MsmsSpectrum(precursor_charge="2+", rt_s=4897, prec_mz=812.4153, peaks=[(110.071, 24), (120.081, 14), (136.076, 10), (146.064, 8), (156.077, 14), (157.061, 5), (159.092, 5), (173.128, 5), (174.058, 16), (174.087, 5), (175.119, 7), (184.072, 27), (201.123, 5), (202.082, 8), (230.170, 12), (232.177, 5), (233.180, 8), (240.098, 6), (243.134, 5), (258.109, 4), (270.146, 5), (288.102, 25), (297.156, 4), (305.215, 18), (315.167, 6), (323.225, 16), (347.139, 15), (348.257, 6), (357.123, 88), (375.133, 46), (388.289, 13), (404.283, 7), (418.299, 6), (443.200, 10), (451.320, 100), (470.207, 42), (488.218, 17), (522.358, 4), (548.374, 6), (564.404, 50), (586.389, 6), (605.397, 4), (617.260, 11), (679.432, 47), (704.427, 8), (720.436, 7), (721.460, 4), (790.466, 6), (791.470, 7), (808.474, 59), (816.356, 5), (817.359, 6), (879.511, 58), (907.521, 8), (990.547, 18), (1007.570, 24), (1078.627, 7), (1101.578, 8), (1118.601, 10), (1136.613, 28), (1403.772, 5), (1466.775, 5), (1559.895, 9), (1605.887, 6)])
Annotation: y1 +K[TMTpro] (451.32) | y2 +L (564.40) | y3 +D (679.43) | y4 +E (808.47) | y5 +A (879.51) | y6 +Q (1007.57) | y7 +E (1136.61) | b1 +[Acetyl]-M (174.06) | b2 +N (288.10) | b3 +S (375.13) | b4 +L (488.22) | b5 +E (617.26) | b7 +QA (816.36) | y4-H2O (790.47) | y6-NH3 (990.55) | y7-H2O (1118.60) | b3-H2O (357.12) | b4-H2O (470.21) | a1 (146.06) | a3 (347.14) | SL-CO internal (173.13) | NS-CO internal (174.09) | NS-H2O internal (184.07) | SL internal (201.12) | NS internal (202.08) | EQ-H2O internal (240.10) | LE internal (243.13) | EQ internal (258.11) | NSL-H2O internal (297.16) | NSL internal (315.17) | whole tag (305.22)
Call: [Acetyl]-MNSLEQAEDLK[TMTpro]
Posterior probability: 99%
PTMs: acetylation on the N-terminus and a TMTpro tag on K11 | Elemental formula: C62[13C]7H115N15[15N]2O25S | Monoisotopic mass: 1622.8146 Da | Error: +0.9 ppm | Intensity explained: 74% | Bond coverage: 10 of 10 | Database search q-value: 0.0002 | Precursor neutral mass: 1622.816 Da | Residues the ladder does not order: none

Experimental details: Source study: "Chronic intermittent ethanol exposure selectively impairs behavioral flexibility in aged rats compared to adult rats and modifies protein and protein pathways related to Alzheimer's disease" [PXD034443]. Material from Rattus norvegicus was analysed. Conditions of this sample: material: hippocampus; time: aged (70 weeks old at start); tmt mix: ethanol gavage and water gavage rats; fraction: 8. Digestion enzyme: trypsin. Instrument = Q Exactive HF.